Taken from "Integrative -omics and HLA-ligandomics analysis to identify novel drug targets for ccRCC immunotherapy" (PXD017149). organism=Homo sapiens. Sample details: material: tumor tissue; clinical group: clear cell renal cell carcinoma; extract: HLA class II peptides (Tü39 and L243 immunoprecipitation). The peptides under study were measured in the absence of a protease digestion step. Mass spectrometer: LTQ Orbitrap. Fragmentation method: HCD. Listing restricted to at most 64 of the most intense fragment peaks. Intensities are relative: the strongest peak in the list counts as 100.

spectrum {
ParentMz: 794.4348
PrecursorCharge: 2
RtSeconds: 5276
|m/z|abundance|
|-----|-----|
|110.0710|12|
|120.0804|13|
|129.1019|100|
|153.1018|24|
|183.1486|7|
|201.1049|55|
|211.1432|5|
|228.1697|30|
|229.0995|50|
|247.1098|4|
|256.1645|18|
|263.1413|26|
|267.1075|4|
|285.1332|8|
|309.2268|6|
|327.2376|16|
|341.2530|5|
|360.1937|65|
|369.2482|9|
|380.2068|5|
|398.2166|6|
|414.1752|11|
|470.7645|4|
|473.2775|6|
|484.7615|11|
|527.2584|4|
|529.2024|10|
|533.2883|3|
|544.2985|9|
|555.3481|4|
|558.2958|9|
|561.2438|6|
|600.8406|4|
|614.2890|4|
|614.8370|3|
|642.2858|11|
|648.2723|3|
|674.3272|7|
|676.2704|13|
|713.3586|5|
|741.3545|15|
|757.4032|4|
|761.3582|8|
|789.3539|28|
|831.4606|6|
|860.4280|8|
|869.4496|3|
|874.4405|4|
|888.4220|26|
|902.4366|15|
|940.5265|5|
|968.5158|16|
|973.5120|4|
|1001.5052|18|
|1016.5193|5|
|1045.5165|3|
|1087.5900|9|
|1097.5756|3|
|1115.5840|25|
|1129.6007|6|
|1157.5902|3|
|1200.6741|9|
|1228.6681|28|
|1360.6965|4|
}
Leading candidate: VKVLDFEHFLPML (99%)
Mods: none; Formula: C77H118N16O18S; Monoisotopic mass: 1586.8531 Da; Cleavages seen: 8 of 12; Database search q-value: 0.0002; From protein: Myosin light polypeptide 6 (MYL6, P60660); Organism: Homo sapiens; Precursor neutral mass: 1586.855 Da; Residues whose order the peaks leave open: V1-K2, L4-D5, F6-E7, M12-L13
Assigned peaks:
y2: 263.14
y3: 360.19
y4: 473.28
y6: 757.40
y11: 1360.70
b2: 228.17
b3: 327.24
b5: 555.35
b7: 831.46
b8: 968.52
b8(2+): 484.76
b9: 1115.58
b9(2+): 558.30
b10: 1228.67
b10(2+): 614.84
b2-NH3: 211.14
b3-H2O: 309.23
b9-H2O: 1097.58
a8: 940.53
a9: 1087.59
a10: 1200.67
internal-KVL: 341.25
internal-HFL: 398.22
internal-FEH: 414.18
internal-EHFL: 527.26
internal-DFEH: 529.20
internal-FEHF: 561.24
immonium H: 110.07
immonium F: 120.08